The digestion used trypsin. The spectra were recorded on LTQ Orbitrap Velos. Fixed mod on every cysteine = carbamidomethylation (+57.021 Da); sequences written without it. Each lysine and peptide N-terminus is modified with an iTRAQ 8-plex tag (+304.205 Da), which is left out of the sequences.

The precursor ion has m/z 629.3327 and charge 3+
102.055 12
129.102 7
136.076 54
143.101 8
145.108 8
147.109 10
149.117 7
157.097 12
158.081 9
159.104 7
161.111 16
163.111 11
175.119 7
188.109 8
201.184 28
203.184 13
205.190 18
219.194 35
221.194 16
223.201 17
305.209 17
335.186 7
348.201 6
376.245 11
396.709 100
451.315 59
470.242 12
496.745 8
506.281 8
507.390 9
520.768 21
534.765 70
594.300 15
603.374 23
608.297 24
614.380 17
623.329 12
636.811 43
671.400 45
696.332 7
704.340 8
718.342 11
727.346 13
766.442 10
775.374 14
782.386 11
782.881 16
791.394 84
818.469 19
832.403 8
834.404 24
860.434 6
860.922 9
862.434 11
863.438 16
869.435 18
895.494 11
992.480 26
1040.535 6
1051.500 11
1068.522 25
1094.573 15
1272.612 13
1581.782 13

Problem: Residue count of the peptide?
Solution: 10 amino acid residues.

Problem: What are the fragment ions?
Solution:
m/z 451.315: y1
m/z 614.380: y2
m/z 671.400: y3
m/z 818.469: y4
m/z 1094.573: y6
m/z 396.709: b4++
m/z 470.242: b5++
m/z 1068.522: b6
m/z 534.765: b6++
m/z 608.297: b7++
m/z 1272.612: b8
m/z 636.811: b8++
m/z 718.342: b9++
m/z 1051.500: b6-NH3
m/z 623.329: precursor-H2O+++
m/z 102.055: immonium E
m/z 136.076: immonium Y
m/z 305.209: cleaved tag

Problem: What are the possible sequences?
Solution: SREDFEFGYK
P(correct): 0.99
Close rivals: -

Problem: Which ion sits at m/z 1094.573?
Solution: m/z 1094.573 is identified as y6, representing the last 6 residues (FEFGYK), charge 1+.

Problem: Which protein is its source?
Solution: Uncharacterized protein (PHATRDRAFT_50051, B7GCR7), residues 161 to 170.

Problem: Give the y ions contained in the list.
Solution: y1, y2, y3, y4 and y6.

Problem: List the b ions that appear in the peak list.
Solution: b4, b5, b6, b7, b8 and b9.